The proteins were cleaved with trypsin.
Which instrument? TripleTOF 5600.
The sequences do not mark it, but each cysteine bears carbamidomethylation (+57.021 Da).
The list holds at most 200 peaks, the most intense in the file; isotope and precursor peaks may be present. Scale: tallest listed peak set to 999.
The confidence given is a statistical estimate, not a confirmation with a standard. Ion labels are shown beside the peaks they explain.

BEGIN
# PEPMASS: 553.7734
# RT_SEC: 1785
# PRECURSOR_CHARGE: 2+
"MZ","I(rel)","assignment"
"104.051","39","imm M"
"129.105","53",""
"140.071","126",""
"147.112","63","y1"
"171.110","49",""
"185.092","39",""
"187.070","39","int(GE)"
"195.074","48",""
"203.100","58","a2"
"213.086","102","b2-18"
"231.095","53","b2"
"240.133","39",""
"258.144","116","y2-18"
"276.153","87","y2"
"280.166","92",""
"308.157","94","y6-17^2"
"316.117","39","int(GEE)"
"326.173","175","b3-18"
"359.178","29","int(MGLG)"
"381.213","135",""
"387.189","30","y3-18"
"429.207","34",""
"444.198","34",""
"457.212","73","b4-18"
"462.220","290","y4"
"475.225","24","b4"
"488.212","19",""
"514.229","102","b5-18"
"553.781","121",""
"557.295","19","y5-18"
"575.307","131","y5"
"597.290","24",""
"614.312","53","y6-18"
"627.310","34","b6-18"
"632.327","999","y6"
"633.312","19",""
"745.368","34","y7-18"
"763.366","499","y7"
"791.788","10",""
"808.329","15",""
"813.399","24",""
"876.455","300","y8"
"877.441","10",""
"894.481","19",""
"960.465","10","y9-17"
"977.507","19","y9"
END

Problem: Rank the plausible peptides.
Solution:
  ETLMGLGEEK, 0.99

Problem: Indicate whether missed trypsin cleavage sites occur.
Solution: None present.

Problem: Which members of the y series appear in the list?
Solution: y1, y2, y4, y5, y6, y7, y8 and y9.

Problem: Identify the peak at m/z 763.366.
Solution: The peak at m/z 763.366 comes from y7, that is, the last 7 residues (MGLGEEK), charge 1+.

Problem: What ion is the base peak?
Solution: Peak at m/z 632.327, assigned y6: the last 6 residues (GLGEEK), charge 1+.